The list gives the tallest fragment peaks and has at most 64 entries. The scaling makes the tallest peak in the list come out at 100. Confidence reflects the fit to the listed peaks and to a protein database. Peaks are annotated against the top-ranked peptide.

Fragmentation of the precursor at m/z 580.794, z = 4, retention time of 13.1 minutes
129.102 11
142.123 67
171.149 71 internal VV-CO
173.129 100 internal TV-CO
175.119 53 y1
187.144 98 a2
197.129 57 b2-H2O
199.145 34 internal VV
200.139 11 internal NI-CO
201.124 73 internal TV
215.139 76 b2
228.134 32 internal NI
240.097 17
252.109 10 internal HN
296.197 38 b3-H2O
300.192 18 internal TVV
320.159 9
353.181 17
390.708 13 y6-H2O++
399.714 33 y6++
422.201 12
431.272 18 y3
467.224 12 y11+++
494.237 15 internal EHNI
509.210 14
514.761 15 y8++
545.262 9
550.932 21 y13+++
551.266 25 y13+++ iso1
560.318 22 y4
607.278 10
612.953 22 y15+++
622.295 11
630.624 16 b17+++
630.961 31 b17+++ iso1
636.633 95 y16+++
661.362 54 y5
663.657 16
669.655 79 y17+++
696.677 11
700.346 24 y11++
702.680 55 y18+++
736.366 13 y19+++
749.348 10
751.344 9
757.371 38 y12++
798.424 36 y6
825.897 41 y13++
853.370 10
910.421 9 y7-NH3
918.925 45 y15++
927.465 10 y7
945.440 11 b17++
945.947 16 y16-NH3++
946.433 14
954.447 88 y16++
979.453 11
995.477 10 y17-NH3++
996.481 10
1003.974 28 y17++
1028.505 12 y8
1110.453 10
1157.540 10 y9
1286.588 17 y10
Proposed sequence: ITVVAGEHNIEETEHTEQKR - very strong, 99%
Modifications: none | Monoisotopic mass: 2319.1455 Da | Backbone bonds with an ion: 17 of 19 | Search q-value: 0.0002 | Species: Homo sapiens | Measured neutral mass: 2319.147 Da | Order taken from the database: G6-E7, Q18-K19

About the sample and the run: Species sampled: Homo sapiens. Sample conditions: material: serum; clinical group: HLA-conferred type 1 diabetes risk; time: time of delivery. Digestion of the proteins employed trypsin. Instrument: Q Exactive HF, HCD.